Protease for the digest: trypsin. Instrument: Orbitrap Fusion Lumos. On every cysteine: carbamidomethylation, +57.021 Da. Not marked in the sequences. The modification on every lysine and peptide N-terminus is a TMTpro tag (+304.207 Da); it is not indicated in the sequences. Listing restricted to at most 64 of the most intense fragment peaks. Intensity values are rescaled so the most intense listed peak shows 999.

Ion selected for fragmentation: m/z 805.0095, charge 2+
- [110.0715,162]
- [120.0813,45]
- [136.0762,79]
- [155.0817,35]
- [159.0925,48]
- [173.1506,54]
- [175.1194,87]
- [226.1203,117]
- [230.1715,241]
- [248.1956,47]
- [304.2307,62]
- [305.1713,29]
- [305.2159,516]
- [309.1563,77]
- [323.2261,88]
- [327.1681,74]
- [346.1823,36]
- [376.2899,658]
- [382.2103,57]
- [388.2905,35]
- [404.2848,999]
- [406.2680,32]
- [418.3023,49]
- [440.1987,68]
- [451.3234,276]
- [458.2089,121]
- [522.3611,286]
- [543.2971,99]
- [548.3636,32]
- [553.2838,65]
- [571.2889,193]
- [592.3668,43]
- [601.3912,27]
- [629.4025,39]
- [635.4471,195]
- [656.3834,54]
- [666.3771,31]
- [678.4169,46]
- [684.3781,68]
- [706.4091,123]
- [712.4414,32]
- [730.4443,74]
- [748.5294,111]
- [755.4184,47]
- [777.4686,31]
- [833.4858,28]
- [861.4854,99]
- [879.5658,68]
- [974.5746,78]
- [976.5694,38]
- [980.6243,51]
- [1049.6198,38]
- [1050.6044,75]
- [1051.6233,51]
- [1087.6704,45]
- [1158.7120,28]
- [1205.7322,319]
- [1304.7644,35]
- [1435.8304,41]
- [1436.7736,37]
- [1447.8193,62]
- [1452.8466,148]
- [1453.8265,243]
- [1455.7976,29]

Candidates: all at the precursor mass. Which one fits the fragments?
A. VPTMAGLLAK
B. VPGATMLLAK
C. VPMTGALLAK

Which one? B, VPGATMLLAK. Matched b and y fragment ions: 9 for A, 13 for B and 9 for C.

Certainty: 99%
Matched peaks:
404.28 → b1
376.29 → a1
305.22 → tag ion
1205.73 → y9
522.36 → y2
451.32 → y1
635.45 → y3
458.21 → int(PGATM)
226.12 → int(PGA)
748.53 → y4
861.49 → b6
974.57 → b7
730.44 → b5
327.17 → int(PGAT)
879.57 → y5
980.62 → y6
1087.67 → b8
629.40 → b4
346.18 → int(TML)
155.08 → int(PG)
712.44 → b5-18
1158.71 → b9